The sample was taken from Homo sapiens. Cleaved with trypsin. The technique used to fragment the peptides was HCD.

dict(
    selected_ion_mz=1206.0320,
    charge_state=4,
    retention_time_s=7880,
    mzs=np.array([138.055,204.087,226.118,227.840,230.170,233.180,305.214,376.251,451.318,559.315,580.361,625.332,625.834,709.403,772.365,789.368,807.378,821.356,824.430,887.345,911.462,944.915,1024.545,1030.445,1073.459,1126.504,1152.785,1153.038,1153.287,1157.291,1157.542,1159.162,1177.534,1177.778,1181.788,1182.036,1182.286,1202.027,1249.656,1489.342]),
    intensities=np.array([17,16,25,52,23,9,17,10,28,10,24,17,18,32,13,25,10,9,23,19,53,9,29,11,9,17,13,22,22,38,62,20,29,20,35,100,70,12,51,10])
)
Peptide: (tmtpro)-ANS(ph)DDERPVASDNDDEK(tmtpro)QNS(ph)DDEEQPQLSDEEK(tmtpro)
Conf.: 0.90
Theoretical neutral mass: 4820.0917 Da
Explained intensity: 37%
Backbone bonds with an ion: 10 of 32
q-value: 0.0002
Organism: Homo sapiens
Measured neutral mass: 4820.099 Da
Assigned peaks: 451.318 -> y1 | 580.361 -> y2 | 709.403 -> y3 | 824.430 -> y4 | 911.462 -> y5 | 1024.545 -> y6 | 1249.656 -> y8 | 625.332 -> y8(2+) | 376.251 -> b1 | 887.345 -> b5 | 821.356 -> b12(2+) | 559.315 -> b3-H3PO4 | 789.368 -> b5-H3PO4 | 772.365 -> b12-H3PO4(2+) | 305.214 -> cleaved tag | 625.834 -> y8(2+) M+1